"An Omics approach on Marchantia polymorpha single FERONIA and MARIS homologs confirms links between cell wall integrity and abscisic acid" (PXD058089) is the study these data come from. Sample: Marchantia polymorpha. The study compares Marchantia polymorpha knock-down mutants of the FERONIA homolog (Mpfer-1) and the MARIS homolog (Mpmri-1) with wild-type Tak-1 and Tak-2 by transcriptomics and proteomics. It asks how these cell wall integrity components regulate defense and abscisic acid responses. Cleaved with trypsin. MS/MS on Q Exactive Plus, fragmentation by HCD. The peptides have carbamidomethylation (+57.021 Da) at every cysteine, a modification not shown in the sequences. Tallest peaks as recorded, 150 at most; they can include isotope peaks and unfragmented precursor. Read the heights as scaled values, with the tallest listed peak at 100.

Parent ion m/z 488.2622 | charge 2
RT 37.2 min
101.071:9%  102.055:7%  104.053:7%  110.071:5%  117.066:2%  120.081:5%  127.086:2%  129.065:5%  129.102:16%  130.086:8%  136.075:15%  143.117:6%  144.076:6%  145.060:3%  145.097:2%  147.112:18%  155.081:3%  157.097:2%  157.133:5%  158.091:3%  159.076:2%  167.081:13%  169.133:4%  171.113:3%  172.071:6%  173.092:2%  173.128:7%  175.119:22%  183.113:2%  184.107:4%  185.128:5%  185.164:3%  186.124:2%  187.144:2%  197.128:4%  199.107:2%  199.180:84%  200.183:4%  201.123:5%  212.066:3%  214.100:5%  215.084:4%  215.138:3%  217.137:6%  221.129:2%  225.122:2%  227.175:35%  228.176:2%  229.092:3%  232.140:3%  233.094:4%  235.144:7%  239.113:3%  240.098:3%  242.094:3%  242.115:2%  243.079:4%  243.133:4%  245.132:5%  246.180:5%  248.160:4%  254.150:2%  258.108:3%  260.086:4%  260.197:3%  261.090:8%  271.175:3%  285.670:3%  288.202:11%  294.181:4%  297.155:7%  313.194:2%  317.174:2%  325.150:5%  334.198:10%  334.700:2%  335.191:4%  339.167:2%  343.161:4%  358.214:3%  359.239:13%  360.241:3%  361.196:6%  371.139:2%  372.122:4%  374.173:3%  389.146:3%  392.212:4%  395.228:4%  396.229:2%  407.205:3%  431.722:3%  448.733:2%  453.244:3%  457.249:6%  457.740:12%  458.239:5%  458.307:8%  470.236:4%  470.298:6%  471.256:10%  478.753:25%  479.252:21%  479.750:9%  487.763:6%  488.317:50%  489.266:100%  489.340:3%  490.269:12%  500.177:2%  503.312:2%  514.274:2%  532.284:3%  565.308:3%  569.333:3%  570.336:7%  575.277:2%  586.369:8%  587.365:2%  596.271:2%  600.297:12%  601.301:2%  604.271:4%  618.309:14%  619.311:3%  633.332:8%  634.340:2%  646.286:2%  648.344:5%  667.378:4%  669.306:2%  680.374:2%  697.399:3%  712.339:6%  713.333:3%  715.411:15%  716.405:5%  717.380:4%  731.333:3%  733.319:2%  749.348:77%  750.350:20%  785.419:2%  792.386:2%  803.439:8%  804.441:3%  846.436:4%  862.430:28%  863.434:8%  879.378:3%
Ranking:
1) ILMEPGSTK (very strong, 99%)
Modified residues: none
Molecular formula: C42H74N10O14S
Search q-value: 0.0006
Precursor neutral mass: 974.510 Da
Residues the ladder does not order: E4-P5
Fragment annotation: 102.055 [immonium E], 104.053 [immonium M], 129.102 [y1-18], 130.086 [y1-17], 147.112 [y1], 199.180 [a2], 200.183 [a2+i], 227.175 [b2], 228.176 [b2+i], 242.115 [internal-PGS], 248.160 [y2], 335.191 [y3], 343.161 [internal-PGST], 358.214 [b3], 374.173 [internal-LME], 392.212 [y4], 431.722 [y8^2], 471.256 [y5-18], 600.297 [y6-18], 601.301 [y6-18+i], 618.309 [y6], 619.311 [y6+i], 731.333 [y7-18], 749.348 [y7], 750.350 [y7+i], 862.430 [y8], 863.434 [y8+i]